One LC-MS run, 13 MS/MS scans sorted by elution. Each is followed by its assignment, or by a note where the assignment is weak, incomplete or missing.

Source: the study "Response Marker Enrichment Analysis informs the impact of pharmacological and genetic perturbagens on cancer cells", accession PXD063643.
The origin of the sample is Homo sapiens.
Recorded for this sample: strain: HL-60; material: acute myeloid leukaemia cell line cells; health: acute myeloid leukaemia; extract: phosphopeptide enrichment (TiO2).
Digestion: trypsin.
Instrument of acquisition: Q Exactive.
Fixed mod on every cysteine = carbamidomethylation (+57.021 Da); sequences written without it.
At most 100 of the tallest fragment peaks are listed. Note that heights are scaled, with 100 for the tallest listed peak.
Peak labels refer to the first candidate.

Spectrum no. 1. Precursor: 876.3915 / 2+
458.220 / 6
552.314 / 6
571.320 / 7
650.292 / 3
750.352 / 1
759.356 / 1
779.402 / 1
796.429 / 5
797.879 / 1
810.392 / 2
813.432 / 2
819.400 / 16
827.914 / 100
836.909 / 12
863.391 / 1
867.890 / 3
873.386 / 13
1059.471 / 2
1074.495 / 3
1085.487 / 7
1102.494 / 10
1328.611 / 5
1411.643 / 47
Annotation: y6 at 650.29 | b3 at 458.22 | b7 at 873.39 | b9 at 1102.49 | y6-H3PO4 at 552.31 | a9 at 1074.50 | precursor-NH3 2+ at 867.89
Possible sequences:
* RWDQTADQTPGAT[Phospho]PK (60%)
Precursor neutral mass: 1750.768 Da

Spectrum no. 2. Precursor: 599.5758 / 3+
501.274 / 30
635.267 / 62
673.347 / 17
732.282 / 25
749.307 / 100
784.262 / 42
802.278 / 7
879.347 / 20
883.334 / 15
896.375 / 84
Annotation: y5 at 635.27 | y6 at 749.31 | y7 at 896.38 | b7 at 802.28 | y6-NH3 at 732.28 | y7-NH3 at 879.35 | b7-H2O at 784.26 | b8-H2O at 883.33
Possible sequences:
* DHS[Phospho]PTPSVFNSDEER (55%)
* DHSPT[Phospho]PSVFNSDEER (35%)
Same sequence; the site is what is uncertain.
Precursor neutral mass: 1795.706 Da

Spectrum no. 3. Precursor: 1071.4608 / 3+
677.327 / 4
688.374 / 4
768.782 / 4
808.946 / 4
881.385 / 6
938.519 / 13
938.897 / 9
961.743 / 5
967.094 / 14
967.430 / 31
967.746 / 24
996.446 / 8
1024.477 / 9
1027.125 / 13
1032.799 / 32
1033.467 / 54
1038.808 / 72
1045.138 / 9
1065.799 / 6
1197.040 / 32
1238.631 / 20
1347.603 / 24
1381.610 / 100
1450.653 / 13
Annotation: y6 at 688.37 | y8 at 938.52 | y12 at 1238.63 | y13 2+ at 677.33 | y18 2+ at 1024.48 | y21 2+ at 1197.04 | y14-H2O at 1450.65 | y25-H3PO4 2+ at 1381.61 | b15-H3PO4 2+ at 881.39 | b16-H3PO4 2+ at 938.90 | precursor-H3PO4 3+ at 1038.81 | precursor-NH3 3+ at 1065.80
Possible sequences:
* KSHS[Phospho]ANDSEEFFREDDGGADLHNATNLR (60%)
* KS[Phospho]HSANDSEEFFREDDGGADLHNATNLR (25%)
Same sequence; the site is what is uncertain.
Precursor neutral mass: 3211.361 Da

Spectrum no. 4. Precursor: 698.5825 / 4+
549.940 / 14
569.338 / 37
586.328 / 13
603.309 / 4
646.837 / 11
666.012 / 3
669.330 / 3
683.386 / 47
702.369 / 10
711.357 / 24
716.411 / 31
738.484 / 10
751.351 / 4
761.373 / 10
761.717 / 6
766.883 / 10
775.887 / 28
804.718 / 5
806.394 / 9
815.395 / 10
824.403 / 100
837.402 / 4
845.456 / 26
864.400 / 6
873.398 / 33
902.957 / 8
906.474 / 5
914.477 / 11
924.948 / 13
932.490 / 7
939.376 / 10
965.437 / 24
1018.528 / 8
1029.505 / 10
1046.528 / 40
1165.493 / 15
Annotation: y5 at 586.33 | y6 at 683.39 | y15 2+ at 873.40 | b5 at 569.34 | b6 at 716.41 | b7 at 845.46 | b8 at 932.49 | b9 at 1046.53 | y9-H3PO4 at 906.47 | y12-H3PO4 2+ at 646.84 | y13-H3PO4 2+ at 711.36 | y13-H2O 2+ at 751.35 | y14-H3PO4 2+ at 775.89 | y15-H3PO4 2+ at 824.40 | y15-H2O 2+ at 864.40 | y17-H3PO4 2+ at 924.95 | y17-NH3 2+ at 965.44 | b8-H2O at 914.48 | b9-NH3 at 1029.51 | a9 at 1018.53
Possible sequences:
* RALVEFESNPEETREPGS[Phospho]PPSVQR (90%)
Bond coverage: 7 of 23
Precursor neutral mass: 2790.301 Da

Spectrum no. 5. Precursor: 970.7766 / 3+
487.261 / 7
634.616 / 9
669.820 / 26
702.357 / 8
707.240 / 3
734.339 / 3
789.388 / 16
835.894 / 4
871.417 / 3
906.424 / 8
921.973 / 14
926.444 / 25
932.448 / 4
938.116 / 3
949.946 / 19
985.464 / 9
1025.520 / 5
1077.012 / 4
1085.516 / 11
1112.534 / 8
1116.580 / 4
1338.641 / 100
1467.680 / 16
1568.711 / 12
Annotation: y4 at 487.26 | y7 at 702.36 | y8 at 789.39 | y9 at 926.44 | y10 at 1025.52 | y11 at 1112.53 | y13 at 1338.64 | y13 2+ at 669.82 | y14 at 1467.68 | y14 2+ at 734.34 | y15 at 1568.71 | y18 2+ at 906.42 | y19 2+ at 949.95 | y20 2+ at 985.46 | y22 2+ at 1085.52 | y22-NH3 2+ at 1077.01 | precursor-H3PO4 3+ at 938.12
Possible sequences:
* TQSGS[Phospho]SLSLASAATTEPESVHSGGTPSQR (25%)
* TQS[Phospho]GSSLSLASAATTEPESVHSGGTPSQR (25%)
* TQSGSS[Phospho]LSLASAATTEPESVHSGGTPSQR (20%)
* T[Phospho]QSGSSLSLASAATTEPESVHSGGTPSQR (15%)
Same sequence; the site is what is uncertain.
Precursor neutral mass: 2909.308 Da

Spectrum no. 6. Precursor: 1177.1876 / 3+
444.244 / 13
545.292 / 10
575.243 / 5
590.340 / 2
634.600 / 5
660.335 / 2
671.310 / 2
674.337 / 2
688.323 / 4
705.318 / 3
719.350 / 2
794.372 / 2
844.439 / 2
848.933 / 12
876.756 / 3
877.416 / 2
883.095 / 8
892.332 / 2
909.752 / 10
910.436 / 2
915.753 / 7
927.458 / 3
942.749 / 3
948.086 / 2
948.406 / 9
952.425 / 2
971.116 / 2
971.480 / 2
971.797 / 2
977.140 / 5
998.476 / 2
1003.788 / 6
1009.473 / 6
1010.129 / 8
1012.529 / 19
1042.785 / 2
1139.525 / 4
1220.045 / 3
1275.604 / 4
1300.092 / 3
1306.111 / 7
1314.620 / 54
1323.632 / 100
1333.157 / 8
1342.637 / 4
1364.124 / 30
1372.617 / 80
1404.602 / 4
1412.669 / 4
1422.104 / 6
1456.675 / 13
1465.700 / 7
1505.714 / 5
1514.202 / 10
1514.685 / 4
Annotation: y4 at 444.24 | y5 at 545.29 | y6 at 674.34 | y8 at 844.44 | y10 at 1012.53 | y13 at 1342.64 | y16 2+ at 848.93 | b6 at 688.32 | y26-H3PO4 2+ at 1372.62 | b6-NH3 at 671.31 | a6 at 660.34
Possible sequences:
* EYIPGQPPLS[Phospho]QSSDSS[Phospho]PTRNSEPAGLETPEAK (15%)
* EYIPGQPPLSQSS[Phospho]DSS[Phospho]PTRNSEPAGLETPEAK (15%)
* EYIPGQPPLSQS[Phospho]SDSS[Phospho]PTRNSEPAGLETPEAK (15%)
* EYIPGQPPLSQSSDS[Phospho]S[Phospho]PTRNSEPAGLETPEAK (15%)
Same sequence; the site is what is uncertain.
Precursor neutral mass: 3528.541 Da

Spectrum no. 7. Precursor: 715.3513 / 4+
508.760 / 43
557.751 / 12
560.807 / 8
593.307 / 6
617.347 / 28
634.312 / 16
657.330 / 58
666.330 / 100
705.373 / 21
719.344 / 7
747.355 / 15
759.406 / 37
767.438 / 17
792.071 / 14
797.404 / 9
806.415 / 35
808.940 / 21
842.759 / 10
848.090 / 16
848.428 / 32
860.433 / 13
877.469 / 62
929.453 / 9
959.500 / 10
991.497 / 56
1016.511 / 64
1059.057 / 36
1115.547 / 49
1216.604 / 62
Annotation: y6 at 705.37 | y7 at 806.42 | y9 at 991.50 | y14 2+ at 759.41 | y15 2+ at 808.94 | y19 2+ at 1059.06 | y22 3+ at 797.40 | y8-NH3 at 860.43 | y11-H2O at 1216.60
Possible sequences:
* S[Phospho]LSTSGESLYHVLGLDKNATSDDIKK (25%)
* SLSTS[Phospho]GESLYHVLGLDKNATSDDIKK (25%)
* SLS[Phospho]TSGESLYHVLGLDKNATSDDIKK (20%)
* SLST[Phospho]SGESLYHVLGLDKNATSDDIKK (15%)
Same sequence; the site is what is uncertain.
Precursor neutral mass: 2857.376 Da

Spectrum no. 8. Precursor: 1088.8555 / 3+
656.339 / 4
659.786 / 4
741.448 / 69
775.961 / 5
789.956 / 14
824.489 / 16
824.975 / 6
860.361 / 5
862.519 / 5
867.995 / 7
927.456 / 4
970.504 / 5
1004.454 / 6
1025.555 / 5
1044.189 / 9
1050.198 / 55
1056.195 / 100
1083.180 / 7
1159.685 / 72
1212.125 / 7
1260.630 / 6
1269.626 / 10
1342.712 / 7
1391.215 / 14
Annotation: y8 at 862.52 | y11 at 1159.69 | y14 2+ at 741.45 | y22 2+ at 1260.63 | b7 at 860.36 | y15-H3PO4 2+ at 775.96 | y16-H3PO4 2+ at 824.49 | y17-H3PO4 2+ at 868.00 | y19-H3PO4 2+ at 1025.56 | b17-H3PO4 2+ at 1004.45 | precursor-H3PO4 3+ at 1056.20 | precursor-NH3 3+ at 1083.18
Possible sequences:
* EEKDKDDQEWESPS[Phospho]PPKPTVFISGVIAR (85%)
Bond coverage: 5 of 27
Precursor neutral mass: 3263.545 Da

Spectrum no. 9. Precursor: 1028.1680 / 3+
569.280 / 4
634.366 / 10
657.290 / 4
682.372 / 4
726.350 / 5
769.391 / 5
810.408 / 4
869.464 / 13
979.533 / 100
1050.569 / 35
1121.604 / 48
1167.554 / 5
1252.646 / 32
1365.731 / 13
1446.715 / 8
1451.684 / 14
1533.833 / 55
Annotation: y5 at 569.28 | y7 at 769.39 | y9 at 979.53 | y10 at 1050.57 | y11 at 1121.60 | y12 at 1252.65 | y13 at 1365.73 | y15 at 1533.83 | b13-H3PO4 at 1451.68 | b13-H3PO4 2+ at 726.35
Possible sequences:
* S[Phospho]KSLS[Phospho]PSLLGYQQPALMAAPLSLADAHR (20%)
* SKSLS[Phospho]PS[Phospho]LLGYQQPALMAAPLSLADAHR (20%)
* SKS[Phospho]LS[Phospho]PSLLGYQQPALMAAPLSLADAHR (20%)
* SKSLS[Phospho]PSLLGY[Phospho]QQPALMAAPLSLADAHR (10%)
Same sequence; the site is what is uncertain.
Precursor neutral mass: 3081.482 Da

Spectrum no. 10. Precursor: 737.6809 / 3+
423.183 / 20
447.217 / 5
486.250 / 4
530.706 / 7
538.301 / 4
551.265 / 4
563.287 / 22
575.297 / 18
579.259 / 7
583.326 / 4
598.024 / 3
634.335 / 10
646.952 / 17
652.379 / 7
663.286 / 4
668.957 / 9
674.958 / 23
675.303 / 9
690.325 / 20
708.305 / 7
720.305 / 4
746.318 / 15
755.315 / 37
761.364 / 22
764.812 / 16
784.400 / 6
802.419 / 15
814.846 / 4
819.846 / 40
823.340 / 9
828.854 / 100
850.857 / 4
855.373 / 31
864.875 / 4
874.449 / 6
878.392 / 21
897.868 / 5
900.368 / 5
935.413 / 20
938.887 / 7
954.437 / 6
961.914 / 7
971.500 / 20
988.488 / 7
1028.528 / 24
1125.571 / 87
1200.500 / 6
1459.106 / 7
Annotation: y5 at 575.30 | y6 at 690.33 | y7 at 761.36 | y8 at 874.45 | y9 at 971.50 | y9 2+ at 486.25 | y10 at 1028.53 | y11 at 1125.57 | y11 2+ at 563.29 | y15 2+ at 784.40 | b4-H3PO4 at 447.22 | b8-H3PO4 at 802.42 | b9-H3PO4 at 988.49
Possible sequences:
* TYS[Phospho]LVGQAWPGPLADMAPTR (55%)
* T[Phospho]YSLVGQAWPGPLADMAPTR (45%)
Same sequence; the site is what is uncertain.
Precursor neutral mass: 2210.021 Da

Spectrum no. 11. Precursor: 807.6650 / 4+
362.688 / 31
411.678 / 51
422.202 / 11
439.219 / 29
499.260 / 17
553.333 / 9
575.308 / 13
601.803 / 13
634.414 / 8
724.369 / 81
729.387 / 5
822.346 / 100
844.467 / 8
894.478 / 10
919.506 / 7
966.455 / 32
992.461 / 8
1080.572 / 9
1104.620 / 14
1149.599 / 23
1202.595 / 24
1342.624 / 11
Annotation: y9 at 1202.60 | y9 2+ at 601.80 | b7 at 822.35 | b7 2+ at 411.68 | b9 at 992.46 | y9-H3PO4 at 1104.62 | b7-H3PO4 at 724.37 | b7-H3PO4 2+ at 362.69 | b9-H3PO4 at 894.48
Possible sequences:
* S[Phospho]PSRDKAVAVFYTIVTPLLNPFIYS[Phospho]LR (45%)
* SPS[Phospho]RDKAVAVFYTIVTPLLNPFIYS[Phospho]LR (10%)
* S[Phospho]PSRDKAVAVFYTIVTPLLNPFIY[Phospho]SLR (5%)
Same sequence; the site is what is uncertain.
Precursor neutral mass: 3226.631 Da

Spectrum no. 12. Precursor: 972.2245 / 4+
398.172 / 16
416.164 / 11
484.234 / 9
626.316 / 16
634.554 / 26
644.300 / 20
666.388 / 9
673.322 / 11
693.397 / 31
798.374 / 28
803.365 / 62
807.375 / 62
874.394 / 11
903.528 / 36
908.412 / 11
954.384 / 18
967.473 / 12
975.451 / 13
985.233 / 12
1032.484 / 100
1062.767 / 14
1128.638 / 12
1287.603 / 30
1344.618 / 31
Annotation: y7 at 803.37 | y8 at 874.39 | y9 at 975.45 | y10 at 1032.48 | y13 at 1287.60 | y13 2+ at 644.30 | y14 at 1344.62 | y17 2+ at 807.38 | b7 at 626.32 | y17-H2O 2+ at 798.37 | b5-H2O at 398.17
Possible sequences:
* EGSAAPLPLY[Phospho]TSPSLPNITLGLPATGPSAGTAGQQDAER (30%)
* EGSAAPLPLYTS[Phospho]PSLPNITLGLPATGPSAGTAGQQDAER (20%)
Same sequence; the site is what is uncertain.
Precursor neutral mass: 3884.869 Da

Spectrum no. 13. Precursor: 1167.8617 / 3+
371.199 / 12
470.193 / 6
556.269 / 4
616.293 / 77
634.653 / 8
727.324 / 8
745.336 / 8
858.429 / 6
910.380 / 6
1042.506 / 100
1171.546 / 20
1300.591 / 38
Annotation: y5 at 616.29 | y6 at 745.34 | y9 at 1042.51 | y10 at 1171.55 | y11 at 1300.59 | y6-H2O at 727.32
Possible sequences:
* ETINNLDTS[Phospho]SSDFTILQEIEEPSLEPENEK (10%)
* ETINNLDTSS[Phospho]SDFTILQEIEEPSLEPENEK (10%)
* ETINNLDTSSS[Phospho]DFTILQEIEEPSLEPENEK (10%)
* ETINNLDTSSSDFT[Phospho]ILQEIEEPSLEPENEK (10%)
Same sequence; the site is what is uncertain.
Precursor neutral mass: 3500.563 Da